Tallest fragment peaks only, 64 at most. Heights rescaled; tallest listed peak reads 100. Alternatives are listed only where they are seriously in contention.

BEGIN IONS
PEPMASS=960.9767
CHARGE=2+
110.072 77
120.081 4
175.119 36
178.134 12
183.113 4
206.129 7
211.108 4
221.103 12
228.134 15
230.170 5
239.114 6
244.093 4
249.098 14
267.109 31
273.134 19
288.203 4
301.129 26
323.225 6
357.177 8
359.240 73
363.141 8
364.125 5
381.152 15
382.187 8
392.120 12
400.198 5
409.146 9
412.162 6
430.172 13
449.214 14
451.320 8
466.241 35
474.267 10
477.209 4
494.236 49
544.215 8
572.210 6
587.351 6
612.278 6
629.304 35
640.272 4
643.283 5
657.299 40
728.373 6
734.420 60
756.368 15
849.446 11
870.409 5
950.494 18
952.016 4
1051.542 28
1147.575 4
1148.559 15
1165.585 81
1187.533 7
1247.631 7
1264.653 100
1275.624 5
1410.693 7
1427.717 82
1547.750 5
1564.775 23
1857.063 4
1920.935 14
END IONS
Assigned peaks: 175.119 y1 +R | 288.203 y2 +I | 359.240 y3 +A | 474.267 y4 +D | 587.351 y5 +L | 734.420 y6 +F | 849.446 y7 +D | 950.494 y8 +T | 1051.542 y9 +T | 1165.585 y10 +N | 1264.653 y11 +V | 1427.717 y12 +Y | 1564.775 y13 +H | 228.134 b2 +LN | 357.177 b3 +E | 494.236 b4 +H | 657.299 b5 +Y | 756.368 b6 +V | 870.409 b7 +N | 1187.533 b10 +TTD | 1147.575 y10-H2O | 1148.559 y10-NH3 | 1247.631 y11-NH3 | 1410.693 y12-NH3 | 1547.750 y13-NH3 | 211.108 b2-NH3 | 477.209 b4-NH3 | 640.272 b5-NH3 | 466.241 a4 | 629.304 a5 | 728.373 a6 | 1920.935 p | 239.114 EH-CO internal | 244.093 NE internal | 249.098 EH-H2O internal | 267.109 EH internal | 273.134 HY-CO internal | 301.129 HY internal | 363.141 NEH-H2O internal | 381.152 NEH internal | 400.198 HYV internal | 412.162 EHY-H2O internal | 430.172 EHY internal | 544.215 NEHY internal | 110.072 H immonium | 120.081 F immonium
Candidate sequences:
#1 LNEHYVNTTDFLDAIR [0.99]
Error: +0.6 ppm
Bond coverage: 14 of 15
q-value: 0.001
Neutral mass: 1919.939 Da

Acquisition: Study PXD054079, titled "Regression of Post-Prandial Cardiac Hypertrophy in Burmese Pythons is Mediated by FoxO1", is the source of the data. Organism(s): Python bivittatus. The sample: material: heart ventricle tissue; mixed: pooled feeding timepoints (TMT multiplex). Digestion enzyme: trypsin. MS instrument: Q Exactive HF-X. Note that fragments of known charge are reported as if singly charged.